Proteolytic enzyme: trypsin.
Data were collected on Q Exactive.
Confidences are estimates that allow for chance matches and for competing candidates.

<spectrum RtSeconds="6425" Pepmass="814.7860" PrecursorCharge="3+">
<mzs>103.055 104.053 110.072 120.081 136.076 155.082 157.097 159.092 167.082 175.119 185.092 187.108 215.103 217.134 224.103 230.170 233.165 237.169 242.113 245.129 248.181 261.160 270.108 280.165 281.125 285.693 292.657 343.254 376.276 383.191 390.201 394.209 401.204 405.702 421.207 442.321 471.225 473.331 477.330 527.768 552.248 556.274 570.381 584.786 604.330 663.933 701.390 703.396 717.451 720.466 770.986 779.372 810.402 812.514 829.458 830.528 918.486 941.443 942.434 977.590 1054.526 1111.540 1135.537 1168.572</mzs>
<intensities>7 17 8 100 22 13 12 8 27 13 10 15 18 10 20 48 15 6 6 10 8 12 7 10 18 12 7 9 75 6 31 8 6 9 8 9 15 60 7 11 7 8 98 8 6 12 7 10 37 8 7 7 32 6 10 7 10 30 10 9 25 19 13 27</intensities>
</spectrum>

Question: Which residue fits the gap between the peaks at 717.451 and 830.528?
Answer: The step is 113.077; leucine or isoleucine (L/I) has residue mass 113.084 and matches it.

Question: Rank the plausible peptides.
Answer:
  [TMT6plex]-C[Carbamidomethyl]PPPEMLGGPSIFIFPPK[TMT6plex], probability 0.99

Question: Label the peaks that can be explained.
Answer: 376.276 -> y1 +K[TMT6plex], 473.331 -> y2 +P, 237.169 -> y2++, 570.381 -> y3 +P, 285.693 -> y3++, 717.451 -> y4 +F, 830.528 -> y5 +I, 390.201 -> b1 +[TMT6plex]-C[Carbamidomethyl], 810.402 -> b5, 941.443 -> b6 +M, 1054.526 -> b7 +L, 1111.540 -> b8 +G, 1168.572 -> b9 +G, 155.082 -> int(GP), 157.097 -> int(PS-CO), 167.082 -> int(PS-H2O), 185.092 -> int(PS), 224.103 -> int(GPS-H2O), 233.165 -> int(IF-CO), 242.113 -> int(GPS), 245.129 -> int(ML), 261.160 -> int(IF), 421.207 -> int(PPPE), 471.225 -> int(PEML), 552.248 -> int(PPPEM), 104.053 -> imm M, 120.081 -> imm F, 230.170 -> tag ion

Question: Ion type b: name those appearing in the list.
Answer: b1, b5, b6, b7, b8 and b9.

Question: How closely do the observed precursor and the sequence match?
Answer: Error in ppm: +4.3 (calculated m/z 814.7825).

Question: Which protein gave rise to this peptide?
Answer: Ig-like domain-containing protein (A0ABI7Y1J8), residues 251 to 268 (shared; other genes: 14).

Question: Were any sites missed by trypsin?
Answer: Zero.